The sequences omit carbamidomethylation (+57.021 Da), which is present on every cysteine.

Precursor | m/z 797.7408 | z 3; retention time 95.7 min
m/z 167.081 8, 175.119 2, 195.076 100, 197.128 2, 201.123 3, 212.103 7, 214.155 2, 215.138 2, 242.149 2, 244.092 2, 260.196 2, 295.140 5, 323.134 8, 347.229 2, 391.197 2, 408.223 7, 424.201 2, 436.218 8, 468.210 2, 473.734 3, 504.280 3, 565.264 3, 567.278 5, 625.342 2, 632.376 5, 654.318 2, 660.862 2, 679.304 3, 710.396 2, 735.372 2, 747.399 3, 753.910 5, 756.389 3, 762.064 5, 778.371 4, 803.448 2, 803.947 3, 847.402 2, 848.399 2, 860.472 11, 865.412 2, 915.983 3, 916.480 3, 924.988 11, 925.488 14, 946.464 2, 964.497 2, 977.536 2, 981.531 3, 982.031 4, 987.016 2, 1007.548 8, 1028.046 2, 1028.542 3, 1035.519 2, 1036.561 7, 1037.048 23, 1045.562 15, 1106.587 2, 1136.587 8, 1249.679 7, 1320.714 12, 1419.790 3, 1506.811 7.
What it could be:
* [Acetyl]-QMQLENVSVALEFLDRESIK 0.90
Mods: acetylation on the N-terminus
Calculated mass: 2390.2152 Da
Error: -6.1 ppm
Intensity explained: 42%
Backbone bonds with an ion: 14 of 19
Measured neutral mass: 2390.201 Da
Fragment annotation: y(18)-NH3++ 1037.048, y(18)++ 1045.562, y(16)++ 13C 925.488, y(11)+ 1320.714, y(16)++ 924.988, y(8)+ 1007.548, y(9)+ 1136.587, y(10)+ 1249.679, y(13)+ 1506.811, y(18)-H2O++ 1036.561, y(13)++ 753.910, y(5)+ 632.376, y(17)++ 13C 982.031, y(6)+ 747.399, y(17)++ 981.531, y(16)-NH3++ 916.480, y(14)++ 13C 803.947, y(12)+ 1419.790, y(16)-H2O++ 915.983, y(8)++ 504.280, y(14)++ 803.448, y(11)++ 660.862, y(3)+ 347.229, y(10)++ 625.342, y(2)+ 260.196, y(12)++ 710.396

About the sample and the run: The sample under study is from Homo sapiens. Sample conditions: material: lung tissue; clinical group: adjacent non-malignant lung tissue; method: nanoLC-MS/MS, Q Exactive Plus, data-dependent, label-free. Proteins were cut into peptides with trypsin. Fragmentation was done with HCD.